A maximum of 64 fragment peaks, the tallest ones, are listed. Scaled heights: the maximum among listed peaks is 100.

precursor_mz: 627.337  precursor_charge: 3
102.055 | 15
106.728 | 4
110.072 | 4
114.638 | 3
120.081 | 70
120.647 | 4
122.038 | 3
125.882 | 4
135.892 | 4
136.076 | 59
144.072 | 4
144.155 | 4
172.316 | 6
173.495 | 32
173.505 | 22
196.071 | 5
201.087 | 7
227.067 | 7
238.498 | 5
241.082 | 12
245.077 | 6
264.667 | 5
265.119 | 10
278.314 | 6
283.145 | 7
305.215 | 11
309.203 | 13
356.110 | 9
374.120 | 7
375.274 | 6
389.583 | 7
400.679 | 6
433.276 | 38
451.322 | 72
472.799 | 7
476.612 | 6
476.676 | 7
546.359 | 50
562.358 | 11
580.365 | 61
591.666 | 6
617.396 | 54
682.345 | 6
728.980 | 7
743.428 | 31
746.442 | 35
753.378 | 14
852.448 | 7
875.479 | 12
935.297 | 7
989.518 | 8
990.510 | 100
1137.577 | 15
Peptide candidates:
1. [+304.2071]-QIAEEDFYEK[+304.2071]: confident
Modified residues: a TMTpro tag on the N-terminus and a TMTpro tag on K10 | Share of listed intensity explained: 73% | Protein's organism: Mus musculus
Peak identities: y1 = 451.32, y2 = 580.37, y3 = 743.43, b1 = 433.28, b2 = 546.36, b3 = 617.40, b4 = 746.44, b5 = 875.48, b6 = 990.51, b7 = 1137.58, y2-H2O = 562.36, int AE = 201.09, int ED-H2O = 227.07, int ED = 245.08, int EED-H2O = 356.11, int EED = 374.12, immonium E = 102.06, immonium F = 120.08, immonium Y = 136.08, whole tag = 305.22

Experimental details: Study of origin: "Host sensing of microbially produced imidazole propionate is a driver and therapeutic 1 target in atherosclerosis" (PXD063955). Sampled organism(s): Mus musculus. Cells lysed in 2% SDS/TCEP buffer with protease and phosphatase inhibitors, boiled, clarified; protein digested and analysed by LC-MS/MS on an Orbitrap Fusion, likely isobaric-labelled multiplexes with peptide fractions. Cleaved with trypsin. Instrument and fragmentation method: Orbitrap Fusion, HCD.